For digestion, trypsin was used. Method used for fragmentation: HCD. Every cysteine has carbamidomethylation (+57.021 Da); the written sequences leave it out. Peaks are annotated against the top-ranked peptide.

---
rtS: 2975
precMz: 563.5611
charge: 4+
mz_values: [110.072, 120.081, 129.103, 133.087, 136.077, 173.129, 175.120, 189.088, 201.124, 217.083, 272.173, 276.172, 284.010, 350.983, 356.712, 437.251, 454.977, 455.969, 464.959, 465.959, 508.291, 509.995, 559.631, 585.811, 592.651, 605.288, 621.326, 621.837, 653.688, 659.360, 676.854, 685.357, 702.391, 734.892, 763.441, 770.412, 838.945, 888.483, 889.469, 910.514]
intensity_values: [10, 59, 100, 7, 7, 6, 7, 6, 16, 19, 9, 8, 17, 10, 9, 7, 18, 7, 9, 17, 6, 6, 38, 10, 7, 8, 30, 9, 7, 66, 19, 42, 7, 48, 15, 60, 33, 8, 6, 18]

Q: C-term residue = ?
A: Arginine, R.

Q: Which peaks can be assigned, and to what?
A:
ion	m/z
immonium H	110.072
immonium F	120.081
immonium Y	136.077
int. SI-CO	173.129
y1	175.120
int. SI	201.124
b2	276.172
b6^2+	356.712
int. SIVH	437.251
y14^3+	559.631
y9^2+	585.811
y15^3+	592.651
y10^2+	621.326
y17^3+	659.360
y11-NH3^2+	676.854
y11^2+	685.357
y12^2+	734.892
y13^2+	770.412
y14^2+	838.945
y15^2+	888.483

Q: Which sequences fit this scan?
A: FKSIVHAVQAGIFVERMYR
Est. probability: 0.99